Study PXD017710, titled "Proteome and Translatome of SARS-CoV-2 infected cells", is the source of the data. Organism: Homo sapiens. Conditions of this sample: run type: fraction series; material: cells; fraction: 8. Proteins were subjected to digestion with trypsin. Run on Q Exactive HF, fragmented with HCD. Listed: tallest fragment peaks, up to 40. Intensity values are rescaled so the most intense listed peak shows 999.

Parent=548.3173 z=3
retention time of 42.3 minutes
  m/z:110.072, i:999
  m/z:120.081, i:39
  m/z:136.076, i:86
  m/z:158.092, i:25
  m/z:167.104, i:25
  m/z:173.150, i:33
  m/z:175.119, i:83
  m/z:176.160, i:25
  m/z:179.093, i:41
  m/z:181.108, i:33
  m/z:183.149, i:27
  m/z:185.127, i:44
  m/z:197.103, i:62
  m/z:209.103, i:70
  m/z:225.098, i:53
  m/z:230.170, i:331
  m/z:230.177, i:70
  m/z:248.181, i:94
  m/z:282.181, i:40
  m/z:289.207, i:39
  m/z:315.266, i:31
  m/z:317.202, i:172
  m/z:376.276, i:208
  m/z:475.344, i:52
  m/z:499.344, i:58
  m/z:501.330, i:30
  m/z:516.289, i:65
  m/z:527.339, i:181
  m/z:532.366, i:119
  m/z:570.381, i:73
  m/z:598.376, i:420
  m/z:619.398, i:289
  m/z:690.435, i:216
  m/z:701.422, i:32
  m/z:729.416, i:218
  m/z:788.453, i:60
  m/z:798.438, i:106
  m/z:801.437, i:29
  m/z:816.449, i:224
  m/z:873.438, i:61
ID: (tmt)-SPLAMSHASGVK(tmt) (prob. 99%)
Modified residues: a TMT 6/10/11-plex tag on the N-terminus and a TMT 6/10/11-plex tag on K12 | Formula: C66[13C]8H125N17[15N]2O20S | Calculated mass: 1641.9278 Da | Precursor mass error: +1.4 ppm | Matched intensity: 84% | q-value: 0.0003 | Source protein: Lysine-rich nucleolar protein 1 (KNOP1, Q1ED39) | Residues: 119-130 | Order not shown by the fragments: P2-L3
Fragment annotation: 110.072 Imm-H, 598.376 b4, 230.170 cleaved tag, 619.398 y4, 816.449 b6, 729.416 b5, 690.435 y5, 376.276 y1, 527.339 b3, 317.202 b1, 532.366 y3, 798.438 b6-H2O, 570.381 a4, 209.103 internal HA, 197.103 internal SH-CO, 788.453 a6, 499.344 a3, 225.098 internal SH, 475.344 y2, 185.127 internal LA, 282.181 internal PLA, 289.207 a1, 181.108 internal HA-CO, 701.422 a5